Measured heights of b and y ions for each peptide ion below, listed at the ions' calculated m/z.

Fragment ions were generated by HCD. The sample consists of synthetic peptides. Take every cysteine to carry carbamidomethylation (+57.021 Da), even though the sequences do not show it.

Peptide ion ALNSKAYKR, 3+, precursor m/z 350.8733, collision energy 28
175.119:495 y1
185.128:121 b2
269.161:31 y4^2
303.214:124 y2
333.208:144 y5^2
376.724:537 y6^2
433.746:999 y7^2
466.277:222 y3
490.288:287 y8^2
537.314:793 y4
665.409:154 y5
752.441:135 y6
866.484:21 y7

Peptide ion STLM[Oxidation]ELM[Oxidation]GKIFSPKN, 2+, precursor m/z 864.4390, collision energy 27
133.061:279 y1
358.208:999 y3
445.241:452 y4
449.206:163 b4
578.249:156 b5
592.309:230 y5
705.393:175 y6
713.857:185 y12^2
770.399:170 y13^2
890.509:302 y8
1037.545:199 y9
1136.569:192 b10
1150.629:195 y10
1279.672:156 y11
1283.637:146 b11
1370.669:320 b12

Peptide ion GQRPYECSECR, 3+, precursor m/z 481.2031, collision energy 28
175.119:126 y1
186.087:121 b2
335.150:280 y2
342.188:212 b3
366.177:356 b6^2
446.193:225 b7^2
464.192:436 y3
551.224:999 y4
602.305:341 b5
628.761:459 y9^2
711.255:684 y5
731.347:482 b6

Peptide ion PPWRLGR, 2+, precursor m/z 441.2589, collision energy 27
175.119:187 y1
195.113:17 b2
232.140:15 y2
344.206:66 y5^2
345.224:45 y3
392.732:999 y6^2
537.293:31 b4
687.405:53 y5
707.399:79 b6
784.458:222 y6

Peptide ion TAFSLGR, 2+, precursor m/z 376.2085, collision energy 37
173.092:426 b2
175.119:417 y1
232.140:183 y2
320.160:7 b3
345.224:275 y3
407.193:3 b4
432.257:999 y4
579.325:937 y5
650.362:174 y6

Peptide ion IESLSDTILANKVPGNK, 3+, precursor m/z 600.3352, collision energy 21
147.113:13 y1
243.134:370 b2
261.156:32 y2
330.166:40 b3
414.240:8 y8^2
415.230:68 y4
443.250:11 b4
530.282:7 b5
635.362:32 y12^2
678.878:144 y13^2
735.420:86 y14^2
778.936:999 y15^2
827.473:21 y8
843.457:206 y16^2
940.557:10 y9

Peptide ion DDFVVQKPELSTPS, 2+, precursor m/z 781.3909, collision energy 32
106.050:2 y1
203.103:999 y2
231.061:84 b2
304.150:78 y3
378.130:426 b3
391.182:2 y4
465.240:5 b8^2
477.198:251 b4
504.266:3 y5
576.266:80 b5
629.819:2 b11^2
704.325:25 b6
730.362:39 y7
832.420:6 b7
858.457:43 y8
929.473:5 b8
986.515:20 y9
1058.515:17 b9
1085.584:49 y10
1171.599:13 b10
1184.652:9 y11
1258.631:8 b11
1331.721:6 y12
1359.679:17 b12